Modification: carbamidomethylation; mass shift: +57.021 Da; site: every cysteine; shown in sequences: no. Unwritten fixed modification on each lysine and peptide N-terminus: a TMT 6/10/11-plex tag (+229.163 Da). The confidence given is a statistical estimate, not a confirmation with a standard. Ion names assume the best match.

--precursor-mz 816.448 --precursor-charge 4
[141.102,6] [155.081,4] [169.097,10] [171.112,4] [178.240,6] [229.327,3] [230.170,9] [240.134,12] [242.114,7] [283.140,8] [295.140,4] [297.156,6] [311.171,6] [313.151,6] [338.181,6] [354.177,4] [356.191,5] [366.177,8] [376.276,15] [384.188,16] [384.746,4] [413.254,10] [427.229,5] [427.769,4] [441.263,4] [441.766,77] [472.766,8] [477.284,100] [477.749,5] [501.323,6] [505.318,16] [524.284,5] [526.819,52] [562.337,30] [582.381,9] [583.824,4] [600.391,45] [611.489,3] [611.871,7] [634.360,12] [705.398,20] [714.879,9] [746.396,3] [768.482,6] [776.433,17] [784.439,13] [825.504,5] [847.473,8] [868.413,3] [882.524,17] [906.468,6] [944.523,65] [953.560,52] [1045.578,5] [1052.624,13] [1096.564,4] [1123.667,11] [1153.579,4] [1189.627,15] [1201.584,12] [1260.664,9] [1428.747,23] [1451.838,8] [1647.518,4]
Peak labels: 944.523 [y7] | 953.560 [b9] | 600.391 [b4] | 1428.747 [y13] | 705.398 [y4] | 776.433 [y5] | 882.524 [b8] | 384.188 [internal PGSAA] | 505.318 [y2] | 376.276 [y1] | 1189.627 [y10] | 1052.624 [b10] | 240.134 [internal AAP] | 634.360 [y3] | 1123.667 [b11] | 169.097 [internal PA] | 230.170 [whole tag] | 714.879 [y13++] | 1260.664 [y11] | 582.381 [b4-H2O] | 847.473 [y6] | 283.140 [internal PAGG] | 472.766 [y7++] | 1451.838 [b15] | 242.114 [internal PGS] | 906.468 [y18++] | 297.156 [internal AAPG] | 313.151 [internal APGS] | 501.323 [b3] | 311.171 [internal AAPA] | 768.482 [b6] | 141.102 [internal PA-CO] | 1045.578 [y8] | 825.504 [b7] | 155.081 [internal PG] | 354.177 [internal PAGGA] | 171.112 [internal AV]
Plausible peptides:
  LASVPAGGAVAVSAAPGSAAPAAGSTPAAAEEK [99%]
Chemical formula: C136[13C]8H238N36[15N]2O47 | Explained intensity: 56% | Bond coverage: 20 of 32 | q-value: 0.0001 | From protein: Large ribosomal subunit protein P2 (RPLP2, A0ABI7W5G5) | Protein's organism: Felis catus | Neutral mass: 3261.763 Da | Order not fixed by the main ion series: L1-S3, P5-A6, V12-A15, P16-A20, P21-A22, G24-S25

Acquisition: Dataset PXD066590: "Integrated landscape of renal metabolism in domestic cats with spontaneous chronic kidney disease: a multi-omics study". The biological material was derived from Felis catus. The sample: material: kidney medulla. The protease here was trypsin. Note that the instrument was Orbitrap Fusion Lumos.